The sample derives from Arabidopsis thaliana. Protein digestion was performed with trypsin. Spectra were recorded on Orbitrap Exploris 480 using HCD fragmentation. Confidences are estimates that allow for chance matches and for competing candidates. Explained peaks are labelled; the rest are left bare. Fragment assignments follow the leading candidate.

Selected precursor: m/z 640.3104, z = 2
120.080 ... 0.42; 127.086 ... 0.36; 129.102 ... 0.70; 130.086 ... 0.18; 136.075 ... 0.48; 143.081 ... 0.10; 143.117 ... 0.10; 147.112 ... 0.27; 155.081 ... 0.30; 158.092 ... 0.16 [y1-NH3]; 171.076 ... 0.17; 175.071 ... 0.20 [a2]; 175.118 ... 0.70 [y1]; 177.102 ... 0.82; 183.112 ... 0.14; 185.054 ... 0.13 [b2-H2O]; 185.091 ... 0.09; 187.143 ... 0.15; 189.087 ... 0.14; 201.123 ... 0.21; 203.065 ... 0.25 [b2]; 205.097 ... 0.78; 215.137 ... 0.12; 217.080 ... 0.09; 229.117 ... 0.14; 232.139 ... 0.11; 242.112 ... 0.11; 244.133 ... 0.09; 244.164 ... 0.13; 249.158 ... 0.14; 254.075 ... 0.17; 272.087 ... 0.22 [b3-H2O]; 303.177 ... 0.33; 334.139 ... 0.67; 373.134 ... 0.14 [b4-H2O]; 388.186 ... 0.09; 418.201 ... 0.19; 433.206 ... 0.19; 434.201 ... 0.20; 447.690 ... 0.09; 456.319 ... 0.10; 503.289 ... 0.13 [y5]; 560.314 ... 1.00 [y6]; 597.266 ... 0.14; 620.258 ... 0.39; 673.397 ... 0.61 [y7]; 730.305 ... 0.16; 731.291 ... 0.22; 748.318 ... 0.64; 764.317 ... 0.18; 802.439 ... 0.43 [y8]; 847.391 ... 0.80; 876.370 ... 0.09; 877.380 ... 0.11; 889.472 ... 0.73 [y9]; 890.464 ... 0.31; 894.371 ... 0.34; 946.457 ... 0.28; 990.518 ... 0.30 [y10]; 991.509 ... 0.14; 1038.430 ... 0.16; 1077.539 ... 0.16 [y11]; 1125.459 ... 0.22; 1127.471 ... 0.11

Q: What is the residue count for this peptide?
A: Residue count: 13.

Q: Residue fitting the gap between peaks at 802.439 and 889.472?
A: For a gap of 87.033, the match is serine (S), with residue mass 87.032.

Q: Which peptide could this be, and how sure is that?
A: DSSTSELGSAGLR (confidence 0.99)
Apparently also in the isolation window: GFEVVQSDDAGR (2+, m/z 640.30): b2 at 205.097, y2 at 232.139, y3 at 303.177, b3 at 334.139, y4 at 418.201, b4 at 433.206, y6 at 620.258, y7 at 748.318, y8 at 847.391, y9 at 946.457